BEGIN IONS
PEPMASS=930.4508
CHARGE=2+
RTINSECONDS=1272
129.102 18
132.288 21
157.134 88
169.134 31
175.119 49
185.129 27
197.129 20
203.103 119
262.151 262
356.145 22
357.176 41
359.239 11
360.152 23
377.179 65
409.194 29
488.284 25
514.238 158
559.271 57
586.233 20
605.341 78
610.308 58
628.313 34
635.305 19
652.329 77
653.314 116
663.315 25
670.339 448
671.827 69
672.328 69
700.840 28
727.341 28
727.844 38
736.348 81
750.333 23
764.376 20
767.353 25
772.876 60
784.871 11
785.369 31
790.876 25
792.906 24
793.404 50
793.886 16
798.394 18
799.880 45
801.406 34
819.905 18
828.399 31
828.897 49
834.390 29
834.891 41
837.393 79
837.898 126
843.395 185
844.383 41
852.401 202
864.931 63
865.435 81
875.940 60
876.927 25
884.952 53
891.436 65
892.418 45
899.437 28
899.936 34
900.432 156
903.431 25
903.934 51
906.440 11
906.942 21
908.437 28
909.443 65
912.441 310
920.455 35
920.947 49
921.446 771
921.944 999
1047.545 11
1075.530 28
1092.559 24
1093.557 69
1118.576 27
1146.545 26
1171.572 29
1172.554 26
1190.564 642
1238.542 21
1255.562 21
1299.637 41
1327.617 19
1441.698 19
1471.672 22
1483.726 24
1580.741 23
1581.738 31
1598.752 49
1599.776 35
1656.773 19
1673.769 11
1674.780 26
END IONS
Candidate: LTSFRPAAC[+57.0215]AN[+0.9840]HRDSR - 0.90
Elemental formula: C76H122N28O25S
Monoisotopic mass: 1858.8857 Da
Mass error: +0.7 ppm
Intensity explained: 56%
Bond coverage: 7 of 15
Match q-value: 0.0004
Protein's organism: Homo sapiens
Measured neutral mass: 1858.887 Da
Matched peaks:
175.119	y1+
197.129	b2-H2O+
262.151	y2+
360.152	y3-NH3+
377.179	y3+
409.194	int N[+0.9840]HR
586.233	int PAAC[+57.0215]AN[+0.9840]
605.341	b5+
652.329	y5-H2O+
653.314	y5-NH3+
670.339	y5+
767.353	y6-H2O+
785.369	y6+
790.876	b14-H2O++
799.880	b14++
834.390	b15-H2O++
834.891	b15-H2O++ 13C
843.395	b15++
921.446	p-H2O++
921.944	p-NH3++
1047.545	a10+
1075.530	b10+
1172.554	b11-H2O+
1190.564	b11+
1238.542	y11-NH3+
1255.562	y11+
1299.637	a12+
1327.617	b12+
1483.726	b13+
1580.741	b14-H2O+
1581.738	b14-NH3+
1598.752	b14+

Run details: Origin (species): Homo sapiens. The sample: material: lens fiber cells; extract: urea-insoluble fraction. Digestion protease: trypsin. Measured on Q Exactive (HCD).